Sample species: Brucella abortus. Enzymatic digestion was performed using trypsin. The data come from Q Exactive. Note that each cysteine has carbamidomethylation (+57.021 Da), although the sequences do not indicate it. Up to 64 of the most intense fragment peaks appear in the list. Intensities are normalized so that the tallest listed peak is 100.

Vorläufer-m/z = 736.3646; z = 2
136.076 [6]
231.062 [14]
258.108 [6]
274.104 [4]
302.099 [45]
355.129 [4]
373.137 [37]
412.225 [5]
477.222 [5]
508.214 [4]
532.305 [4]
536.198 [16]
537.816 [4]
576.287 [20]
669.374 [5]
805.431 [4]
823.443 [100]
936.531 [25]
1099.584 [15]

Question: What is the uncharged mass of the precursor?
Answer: Using (m/z − 1.00728) × 2, the mass is 1470.715 Da.

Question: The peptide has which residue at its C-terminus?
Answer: Residue: lysine (K).

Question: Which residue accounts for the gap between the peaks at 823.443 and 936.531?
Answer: The peaks are 113.088 apart, matching leucine or isoleucine (L/I) with residue mass 113.084.

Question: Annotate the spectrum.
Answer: {"136.08": "imm. Y", "231.06": "b2", "258.11": "DAA internal", "274.10": "a3", "302.10": "b3", "355.13": "b4-H2O", "373.14": "b4", "412.23": "y9++", "477.22": "PGHGGA internal", "532.31": "y6", "536.20": "b5", "669.37": "y7", "805.43": "y9-H2O", "823.44": "y9", "936.53": "y10", "1099.58": "y11"}

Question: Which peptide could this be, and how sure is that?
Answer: {"DDAAYLPGHGGAVTK": "99%"}

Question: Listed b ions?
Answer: b2, b3, b4 and b5.

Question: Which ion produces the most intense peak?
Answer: The peak at m/z 823.443 belongs to y9, i.e. the last 9 residues (PGHGGAVTK), charge 1+.

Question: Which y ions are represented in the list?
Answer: y6, y7, y9, y10 and y11.

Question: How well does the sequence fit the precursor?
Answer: By calculation the m/z is 736.3624, which means an error of +2.9 ppm.